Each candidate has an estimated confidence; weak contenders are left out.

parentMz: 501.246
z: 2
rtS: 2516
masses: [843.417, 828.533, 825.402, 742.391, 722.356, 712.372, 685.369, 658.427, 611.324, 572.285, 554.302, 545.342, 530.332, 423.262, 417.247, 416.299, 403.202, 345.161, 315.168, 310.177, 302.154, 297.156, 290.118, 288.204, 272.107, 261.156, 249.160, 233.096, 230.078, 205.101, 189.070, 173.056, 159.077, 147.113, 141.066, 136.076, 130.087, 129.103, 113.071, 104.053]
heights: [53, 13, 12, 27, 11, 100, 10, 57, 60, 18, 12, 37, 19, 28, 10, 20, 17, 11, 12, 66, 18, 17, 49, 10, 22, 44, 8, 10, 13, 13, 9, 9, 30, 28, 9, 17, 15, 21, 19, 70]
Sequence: GTMTGMLYK [near certain, 99%]
Modifications: none | Theoretical neutral mass: 1000.4722 Da | Share of listed intensity explained: 64% | Bond coverage: 7 of 8 | Order not shown by the fragments: G1-T2
Explained peaks:
mz,ion
712.372,y6+
104.053,immonium M
310.177,y2+
611.324,y5+
843.417,y7+
290.118,b3+
159.077,b2+
423.262,y3+
147.113,y1+
272.107,b3-H2O+
129.103,y1-H2O+
302.154,internal GML
403.202,internal TGML
136.076,immonium Y
130.087,y1-NH3+
205.101,internal TM-CO
825.402,y7-H2O+
554.302,y4+
233.096,internal TM
189.070,internal GM
141.066,b2-H2O+
Likely co-fragmented peptide: GDGLIELRK, 2+, precursor 500.79. Ions: b2+ 173.056, b3+ 230.078, y3+ 416.299, y4+ 545.342, y5+ 658.427, y7+ 828.533

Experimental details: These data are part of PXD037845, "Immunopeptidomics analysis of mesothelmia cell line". Species sampled: Homo sapiens. Digestion: none; peptides measured without protease treatment. Which instrument? Orbitrap Fusion.